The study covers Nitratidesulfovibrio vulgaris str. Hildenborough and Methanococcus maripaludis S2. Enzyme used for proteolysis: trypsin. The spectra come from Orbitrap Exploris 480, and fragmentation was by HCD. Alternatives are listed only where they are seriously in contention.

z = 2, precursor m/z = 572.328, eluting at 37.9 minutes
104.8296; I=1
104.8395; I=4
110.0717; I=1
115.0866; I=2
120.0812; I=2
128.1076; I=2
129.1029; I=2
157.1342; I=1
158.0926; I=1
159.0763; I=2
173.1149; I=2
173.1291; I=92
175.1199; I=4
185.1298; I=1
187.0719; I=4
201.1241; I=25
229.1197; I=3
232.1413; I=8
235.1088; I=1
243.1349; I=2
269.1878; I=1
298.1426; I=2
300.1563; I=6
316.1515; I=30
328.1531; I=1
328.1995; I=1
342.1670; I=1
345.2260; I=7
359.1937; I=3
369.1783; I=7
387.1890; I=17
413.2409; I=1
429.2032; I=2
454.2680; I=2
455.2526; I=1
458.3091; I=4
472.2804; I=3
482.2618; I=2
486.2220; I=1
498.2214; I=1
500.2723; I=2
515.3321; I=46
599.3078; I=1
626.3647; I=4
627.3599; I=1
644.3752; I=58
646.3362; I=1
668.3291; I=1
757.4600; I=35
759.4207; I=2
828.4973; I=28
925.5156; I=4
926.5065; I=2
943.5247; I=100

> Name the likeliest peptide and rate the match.
SIDALEGLLGR, confident

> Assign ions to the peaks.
{"157.1342": "int AL-CO", "158.0926": "y(1)-NH3", "159.0763": "int DA-CO", "173.1291": "a(2)", "175.1199": "y(1)", "185.1298": "int AL", "187.0719": "int DA", "201.1241": "b(2)", "229.1197": "int ID", "232.1413": "y(2)", "243.1349": "int LE", "298.1426": "b(3)-H2O", "300.1563": "int IDA", "316.1515": "b(3)", "328.1995": "y(3)-NH3", "345.2260": "y(3)", "359.1937": "a(4)", "369.1783": "b(4)-H2O", "387.1890": "b(4)", "413.2409": "int IDAL", "429.2032": "int DALE", "458.3091": "y(4)", "472.2804": "a(5)", "482.2618": "b(5)-H2O", "500.2723": "b(5)", "515.3321": "y(5)", "626.3647": "y(6)-H2O", "644.3752": "y(6)", "668.3291": "b(7)-H2O", "757.4600": "y(7)", "828.4973": "y(8)", "925.5156": "y(9)-H2O", "926.5065": "y(9)-NH3", "943.5247": "y(9)"}

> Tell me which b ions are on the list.
b2, b3, b4 and b5.

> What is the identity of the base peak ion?
The identity of the m/z 943.5247 peak is y(9): the last 9 residues (DALEGLLGR), charge 1+.

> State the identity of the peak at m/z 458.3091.
The ion at m/z 458.3091 is y(4), corresponding to the last 4 residues (LLGR), charge 1+.